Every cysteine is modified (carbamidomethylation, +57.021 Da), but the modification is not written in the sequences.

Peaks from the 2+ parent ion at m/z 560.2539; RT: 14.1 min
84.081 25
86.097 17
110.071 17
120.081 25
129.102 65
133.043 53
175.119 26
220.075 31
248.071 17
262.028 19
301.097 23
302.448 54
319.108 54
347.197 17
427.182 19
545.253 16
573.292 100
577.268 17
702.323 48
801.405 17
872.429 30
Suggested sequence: CSAVEPEAEK
Reliability: confident, 99%
Formula: C45H74N12O19S
Monoisotopic mass: 1118.4914 Da
Explained intensity: 72%
Precursor neutral mass: 1118.493 Da
Termini: one end was not made by the enzyme
Stretches of unproven order: C1-S2, P6-E7, A8-K10
Peak assignments: 573.292 is y5; 129.102 is y1-H2O; 319.108 is b3; 133.043 is a1; 702.323 is y6; 220.075 is a2; 872.429 is y8; 84.081 is Imm-K-NH3; 301.097 is b3-H2O; 427.182 is int(EPEA); 347.197 is y3; 801.405 is y7; 248.071 is b2

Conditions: Source organism: Homo sapiens. Conditions of this sample: material: depleted plasma; treatment: adalimumab; clinical group: axial spondyloarthritis, non-responder. The proteins underwent trypsin digestion. Spectra were acquired on Q Exactive HF.